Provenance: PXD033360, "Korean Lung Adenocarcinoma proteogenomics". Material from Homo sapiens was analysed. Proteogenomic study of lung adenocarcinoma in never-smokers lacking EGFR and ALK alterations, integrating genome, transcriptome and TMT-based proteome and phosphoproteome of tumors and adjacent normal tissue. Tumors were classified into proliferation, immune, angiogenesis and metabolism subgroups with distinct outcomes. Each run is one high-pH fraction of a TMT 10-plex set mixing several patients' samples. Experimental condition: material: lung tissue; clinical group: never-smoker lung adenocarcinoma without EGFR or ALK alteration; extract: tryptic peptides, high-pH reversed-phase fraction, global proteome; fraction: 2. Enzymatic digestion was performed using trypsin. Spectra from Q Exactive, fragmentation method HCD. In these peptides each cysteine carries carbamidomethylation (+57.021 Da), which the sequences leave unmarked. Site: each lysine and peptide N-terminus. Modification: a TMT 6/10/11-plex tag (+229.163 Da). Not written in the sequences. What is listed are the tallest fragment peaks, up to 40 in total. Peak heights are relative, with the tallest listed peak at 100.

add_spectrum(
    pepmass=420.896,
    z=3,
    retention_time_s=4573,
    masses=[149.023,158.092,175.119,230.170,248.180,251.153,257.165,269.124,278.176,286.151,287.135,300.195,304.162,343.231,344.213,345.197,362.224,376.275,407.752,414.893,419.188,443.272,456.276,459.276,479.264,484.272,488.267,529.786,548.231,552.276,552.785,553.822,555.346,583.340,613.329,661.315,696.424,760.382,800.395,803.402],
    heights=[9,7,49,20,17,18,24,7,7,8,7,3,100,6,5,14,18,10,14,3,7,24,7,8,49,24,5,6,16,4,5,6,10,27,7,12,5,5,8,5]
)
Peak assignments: y1 +R (175.119), y2 +E (304.162), y3 +D (419.188), y4 +E (548.231), y5 +L (661.315), y6 +V (760.382), b1 +D (345.197), b2^2 +R (251.153), b6^2 (479.264), y1-NH3 (158.092), y2-H2O (286.151), y2-NH3 (287.135), b2-NH3 (484.272), b3-NH3 (583.340), b4-NH3 (696.424), p-H2O^3 (414.893), cleaved tag (230.170)
Proposed peptides:
- DRVLEDER (secure, 99%)
Intensity explained: 63%
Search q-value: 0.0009
Order not fixed by the main ion series: none